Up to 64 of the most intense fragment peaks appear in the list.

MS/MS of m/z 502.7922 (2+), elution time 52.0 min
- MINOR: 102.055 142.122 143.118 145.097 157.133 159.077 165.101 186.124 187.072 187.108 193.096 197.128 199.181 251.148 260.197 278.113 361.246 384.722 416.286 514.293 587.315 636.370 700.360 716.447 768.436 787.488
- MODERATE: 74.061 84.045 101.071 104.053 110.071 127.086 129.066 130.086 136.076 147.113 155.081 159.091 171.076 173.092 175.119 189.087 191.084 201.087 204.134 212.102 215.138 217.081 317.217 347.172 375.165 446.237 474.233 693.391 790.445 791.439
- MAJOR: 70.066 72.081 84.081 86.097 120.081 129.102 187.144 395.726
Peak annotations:
| m/z | ion |
|---|---|
| 70.066 | imm P |
| 72.081 | imm V |
| 74.061 | a1 |
| 84.081 | imm K-NH3 |
| 86.097 | imm L/I |
| 127.086 | int. PG-CO |
| 129.102 | y1-H2O |
| 130.086 | y1-NH3 |
| 136.076 | imm Y |
| 147.113 | y1 |
| 155.081 | int. PG |
| 186.124 | y2-H2O |
| 187.108 | y2-NH3 |
| 187.144 | a2 |
| 197.128 | b2-H2O |
| 204.134 | y2 |
| 212.102 | int. PGG |
| 215.138 | b2 |
| 278.113 | int. GGY |
| 317.217 | y3 |
| 375.165 | int. PGGY |
| 395.726 | y8^2+ |
| 416.286 | y4 |
| 474.233 | int. PGGYV |
| 587.315 | int. PGGYVL |
| 636.370 | y6 |
| 693.391 | y7 |
| 790.445 | y8 |
Rank 1: TLPGGYVLGK
P(correct): 99%
Other candidates: nothing close
Modifications: none
Chemical formula: C47H77N11O13
Explained intensity: 74%
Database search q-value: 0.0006
Order not fixed by the main ion series: T1-L2, G5-Y6

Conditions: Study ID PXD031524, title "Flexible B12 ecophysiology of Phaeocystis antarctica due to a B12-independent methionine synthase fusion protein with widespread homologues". Sample: Phaeocystis antarctica. Peptides were produced with trypsin as the protease. Instrument | Q Exactive.